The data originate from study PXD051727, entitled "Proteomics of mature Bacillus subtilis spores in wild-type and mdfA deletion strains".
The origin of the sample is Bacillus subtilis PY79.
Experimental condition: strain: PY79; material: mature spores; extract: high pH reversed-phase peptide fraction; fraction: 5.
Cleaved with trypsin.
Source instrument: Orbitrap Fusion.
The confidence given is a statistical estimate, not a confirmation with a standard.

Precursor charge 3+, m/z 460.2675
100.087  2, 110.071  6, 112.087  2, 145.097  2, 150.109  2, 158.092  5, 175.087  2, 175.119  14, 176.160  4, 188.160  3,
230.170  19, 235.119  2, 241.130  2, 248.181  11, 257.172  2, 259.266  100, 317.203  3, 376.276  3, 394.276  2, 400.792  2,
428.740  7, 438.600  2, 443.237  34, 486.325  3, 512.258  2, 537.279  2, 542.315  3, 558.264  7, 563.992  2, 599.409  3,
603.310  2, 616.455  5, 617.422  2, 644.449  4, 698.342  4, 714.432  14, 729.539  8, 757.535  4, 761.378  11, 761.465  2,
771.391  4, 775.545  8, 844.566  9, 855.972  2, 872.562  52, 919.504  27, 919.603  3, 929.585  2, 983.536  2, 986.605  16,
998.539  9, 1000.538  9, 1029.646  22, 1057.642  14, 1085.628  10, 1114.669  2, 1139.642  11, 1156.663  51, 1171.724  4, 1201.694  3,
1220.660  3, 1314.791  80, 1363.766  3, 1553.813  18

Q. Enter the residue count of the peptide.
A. Length: 9 residues.

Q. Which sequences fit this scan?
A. [TMT6plex]-GK[TMT6plex]LN[Deamidated]GGAM[Oxidation]R
Conf.: high, 99%

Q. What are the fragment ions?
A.
872.562  b4
443.237  y5-64
1029.646  a7
230.170  intact tag
986.605  b6
1057.642  b7
175.119  y1
844.566  a4
729.539  a3
558.264  y6-64
616.455  a2
158.092  y1-17
644.449  b2
757.535  b3
929.585  b5
112.087  R-17 immonium

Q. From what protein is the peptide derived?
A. Glyceraldehyde-3-phosphate dehydrogenase 1 (gapA, P09124), residues 225 to 233.

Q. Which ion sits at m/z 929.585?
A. The annotation at m/z 929.585 is b5, which stands for the first 5 residues (GKLNG), charge 1+.

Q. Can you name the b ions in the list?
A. b2, b3, b4, b5, b6 and b7.

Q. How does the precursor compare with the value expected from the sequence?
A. The calculated m/z comes out at 460.2674, for an error of +0.2 ppm.